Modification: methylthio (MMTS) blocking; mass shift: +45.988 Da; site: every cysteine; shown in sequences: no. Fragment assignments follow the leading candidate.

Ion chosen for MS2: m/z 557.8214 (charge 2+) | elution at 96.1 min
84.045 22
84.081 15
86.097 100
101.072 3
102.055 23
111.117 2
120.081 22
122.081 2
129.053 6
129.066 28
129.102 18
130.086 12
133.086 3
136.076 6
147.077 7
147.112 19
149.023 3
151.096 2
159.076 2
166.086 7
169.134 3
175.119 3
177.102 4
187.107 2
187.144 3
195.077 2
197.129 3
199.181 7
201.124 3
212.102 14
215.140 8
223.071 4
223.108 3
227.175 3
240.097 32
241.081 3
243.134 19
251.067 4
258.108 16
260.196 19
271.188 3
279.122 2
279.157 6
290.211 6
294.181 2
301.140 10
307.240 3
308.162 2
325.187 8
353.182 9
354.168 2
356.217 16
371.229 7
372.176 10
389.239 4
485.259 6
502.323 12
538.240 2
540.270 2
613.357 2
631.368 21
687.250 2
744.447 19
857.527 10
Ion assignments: 84.045 -> imm E-H2O, 84.081 -> imm K-NH3, 86.097 -> imm L/I, 101.072 -> imm Q, 102.055 -> a1, 129.102 -> y1-H2O, 130.086 -> y1-NH3, 147.112 -> y1, 199.181 -> int II-CO, 215.140 -> int IE-CO, 227.175 -> int II, 240.097 -> b2-H2O, 241.081 -> b2-NH3, 243.134 -> int IE, 258.108 -> b2, 260.196 -> y2, 353.182 -> b3-H2O, 354.168 -> b3-NH3, 356.217 -> int IIE, 371.229 -> y3-H2O, 372.176 -> int ELE, 389.239 -> y3, 485.259 -> int IELE, 502.323 -> y4, 613.357 -> y5-H2O, 631.368 -> y5, 744.447 -> y6, 857.527 -> y7
Best hit: EQIIELELK
Probability correct: 99%
Elemental formula: C50H87N11O17 | Calculated mass: 1113.6281 Da | Precursor mass error: +0.1 ppm | Share of listed intensity explained: 70% | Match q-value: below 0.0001 | Taxon: Homo sapiens | Order taken from the database: E1-Q2

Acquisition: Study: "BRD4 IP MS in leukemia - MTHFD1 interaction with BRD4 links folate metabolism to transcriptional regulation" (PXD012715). The sample is from Homo sapiens. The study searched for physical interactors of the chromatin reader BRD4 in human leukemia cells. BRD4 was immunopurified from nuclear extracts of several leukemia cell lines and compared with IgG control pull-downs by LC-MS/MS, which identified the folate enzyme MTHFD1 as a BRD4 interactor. Proteolysis: trypsin. The instrument in this experiment was Q Exactive; ions were fragmented by HCD.